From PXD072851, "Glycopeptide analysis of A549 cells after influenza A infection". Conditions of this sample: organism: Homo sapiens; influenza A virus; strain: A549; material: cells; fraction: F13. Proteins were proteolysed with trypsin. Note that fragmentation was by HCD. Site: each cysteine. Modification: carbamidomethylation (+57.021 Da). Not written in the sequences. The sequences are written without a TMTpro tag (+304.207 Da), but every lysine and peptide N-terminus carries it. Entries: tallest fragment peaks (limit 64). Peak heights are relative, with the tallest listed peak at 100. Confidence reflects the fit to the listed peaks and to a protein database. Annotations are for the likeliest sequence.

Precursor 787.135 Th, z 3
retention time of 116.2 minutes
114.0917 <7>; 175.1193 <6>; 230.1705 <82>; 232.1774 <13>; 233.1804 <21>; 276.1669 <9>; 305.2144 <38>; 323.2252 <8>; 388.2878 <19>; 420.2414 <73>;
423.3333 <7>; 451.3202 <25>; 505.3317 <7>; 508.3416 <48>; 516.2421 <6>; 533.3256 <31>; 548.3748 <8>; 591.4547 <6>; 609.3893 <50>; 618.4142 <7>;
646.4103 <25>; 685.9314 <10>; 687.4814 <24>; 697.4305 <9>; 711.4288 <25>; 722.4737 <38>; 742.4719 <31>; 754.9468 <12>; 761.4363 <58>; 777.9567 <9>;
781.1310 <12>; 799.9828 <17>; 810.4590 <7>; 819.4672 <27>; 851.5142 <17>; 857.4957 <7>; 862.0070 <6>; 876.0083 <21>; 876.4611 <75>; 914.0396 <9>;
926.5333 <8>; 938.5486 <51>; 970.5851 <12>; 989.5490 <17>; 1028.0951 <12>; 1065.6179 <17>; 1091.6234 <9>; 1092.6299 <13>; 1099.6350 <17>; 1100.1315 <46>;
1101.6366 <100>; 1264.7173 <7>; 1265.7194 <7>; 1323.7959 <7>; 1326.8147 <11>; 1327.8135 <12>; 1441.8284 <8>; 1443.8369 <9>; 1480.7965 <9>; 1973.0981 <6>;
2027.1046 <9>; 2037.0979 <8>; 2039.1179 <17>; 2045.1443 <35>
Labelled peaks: 451.32 y1, 508.34 y2, 609.39 y3, 722.47 y4, 851.51 y5, 938.55 y6, 685.93 y7²⁺, 742.47 y8²⁺, 799.98 y9²⁺, 857.50 y10²⁺, 914.04 y11²⁺, 970.59 y12²⁺, 420.24 b1, 533.33 b2, 646.41 b3, 761.44 b4, 876.46 b5, 989.55 b6, 711.43 b7²⁺, 754.95 b8²⁺, 819.47 b9²⁺, 876.01 b10²⁺, 926.53 b11²⁺, 810.46 b9-H2O²⁺, 505.33 a2, 618.41 a3, 781.13 prec-H2O³⁺, 305.21 cleaved tag
Assignment: DLLDDLKSELTGK
ID confidence: 99%
Modifications: only the fixed ones
Explained intensity: 56%
Protein match: Annexin A5 (ANXA5, P08758)
Protein positions: 64-76
Organism: Homo sapiens
Neutral mass: 2358.383 Da